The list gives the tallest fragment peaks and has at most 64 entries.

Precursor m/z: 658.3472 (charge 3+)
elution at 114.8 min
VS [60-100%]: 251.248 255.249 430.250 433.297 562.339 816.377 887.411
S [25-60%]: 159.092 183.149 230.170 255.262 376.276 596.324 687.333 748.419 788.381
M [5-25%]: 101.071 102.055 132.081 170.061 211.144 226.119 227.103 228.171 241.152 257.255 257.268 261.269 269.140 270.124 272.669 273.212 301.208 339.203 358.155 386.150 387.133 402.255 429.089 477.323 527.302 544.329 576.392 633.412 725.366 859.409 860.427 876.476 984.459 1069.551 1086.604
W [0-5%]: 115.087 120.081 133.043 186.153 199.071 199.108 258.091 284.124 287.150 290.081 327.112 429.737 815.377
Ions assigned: 376.276 y(1) | 433.297 y(2) | 562.339 y(3) | 748.419 y(4) | 876.476 y(5) | 301.208 b(1) | 430.250 b(2) | 527.302 b(3) | 687.333 b(4) | 816.377 b(5) | 887.411 b(6) | 984.459 b(7) | 544.329 y(3)-H2O | 272.669 y(3)-H2O 2+ | 429.737 y(5)-H2O 2+ | 273.212 a(1) | 402.255 a(2) | 788.381 a(5) | 183.149 int. PL-CO | 199.108 int. EP-CO | 211.144 int. PL | 227.103 int. EP | 258.091 int. PC[+57.0215] | 290.081 int. C[+57.0215]E | 339.203 int. PLQ | 387.133 int. EPC[+57.0215] | 101.071 immonium Q | 102.055 immonium E | 133.043 immonium C(cam) | 159.092 immonium W | 230.170 cleaved tag
Proposed peptide: [+229.1629]-AEPC[+57.0215]EAPLQWEGK[+229.1629] (99%)
Modifications: a TMT 6/10/11-plex tag on the N-terminus, carbamidomethylation on C4 and a TMT 6/10/11-plex tag on K13 | Molecular formula: C82[13C]8H139N19[15N]2O26S | Calculated mass: 1972.0130 Da | Mass error: +3.4 ppm | Matched intensity: 66% | Backbone bonds with an ion: 12 of 12 | Source protein: Mammalian ependymin-related protein 1 (A0A3Q2CS84)

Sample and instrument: Derived from Cyprinodon variegatus. Sample details: run type: fraction series; material: liver; sex: male; TMT mix: 5 ethinyl estradiol 100 ng/L pools and 5 solvent control (DMSO) pools; time: 7 days exposure. Digest: trypsin. Which instrument? LTQ Orbitrap Elite.